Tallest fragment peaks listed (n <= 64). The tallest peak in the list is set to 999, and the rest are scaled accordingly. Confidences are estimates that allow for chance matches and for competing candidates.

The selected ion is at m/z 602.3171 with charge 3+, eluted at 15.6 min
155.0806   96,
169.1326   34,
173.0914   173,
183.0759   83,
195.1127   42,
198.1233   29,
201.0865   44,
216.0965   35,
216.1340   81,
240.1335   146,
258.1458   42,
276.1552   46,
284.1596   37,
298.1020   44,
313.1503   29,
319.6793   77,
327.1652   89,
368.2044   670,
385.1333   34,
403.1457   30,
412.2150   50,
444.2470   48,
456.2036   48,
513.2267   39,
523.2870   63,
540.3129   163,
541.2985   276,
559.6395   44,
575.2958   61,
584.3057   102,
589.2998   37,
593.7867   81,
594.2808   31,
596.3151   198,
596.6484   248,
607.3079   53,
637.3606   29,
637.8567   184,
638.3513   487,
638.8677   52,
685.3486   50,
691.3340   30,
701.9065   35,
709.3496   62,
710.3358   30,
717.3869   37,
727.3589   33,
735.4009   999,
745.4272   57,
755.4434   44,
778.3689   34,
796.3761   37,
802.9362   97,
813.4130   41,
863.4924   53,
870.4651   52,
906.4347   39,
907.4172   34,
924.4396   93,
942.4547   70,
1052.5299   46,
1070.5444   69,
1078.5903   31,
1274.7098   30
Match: EADSKPVSQKPPPPAEK
Est. probability: 99%
Mods: none; Error: -4.0 ppm; Explained intensity: 82%; Bonds covered: 11 of 16; Observed mass: 1803.929 Da
Fragment assignments: 276.1552 y2, 444.2470 y4, 541.2985 y5, 638.3513 y6, 319.6793 y6^2+, 735.4009 y7, 368.2044 y7^2+, 863.4924 y8, 1078.5903 y10, 1274.7098 y12, 637.8567 y12^2+, 701.9065 y13^2+, 745.4272 y14^2+, 802.9362 y15^2+, 201.0865 b2, 403.1457 b4, 727.3589 b7, 942.4547 b9, 1070.5444 b10, 584.3057 b11^2+, 258.1458 y2-H2O, 523.2870 y5-H2O, 717.3869 y7-H2O, 183.0759 b2-H2O, 298.1020 b3-H2O, 385.1333 b4-H2O, 513.2267 b5-H2O, 709.3496 b7-H2O, 710.3358 b7-NH3, 796.3761 b8-H2O, 924.4396 b9-H2O, 1052.5299 b10-H2O, 575.2958 b11-H2O^2+, 173.0914 a2, 596.3151 p-H2O^3+, 596.6484 p-NH3^3+, 195.1127 int PP, 198.1233 int SK-H2O, 216.0965 int SQ, 216.1340 int SK, 284.1596 int PVS, 540.3129 int PVSQK, 589.2998 int PPPPAE

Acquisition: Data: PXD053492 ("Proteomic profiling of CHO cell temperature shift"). Sample from Cricetulus griseus. Sample conditions: strain: CHO-K1 (monoclonal antibody producing); material: cells; medium: SFM-II; treatment: temperature shift to 31 °C. Enzymatic digestion was performed using trypsin. Run on Orbitrap Eclipse, fragmented with HCD.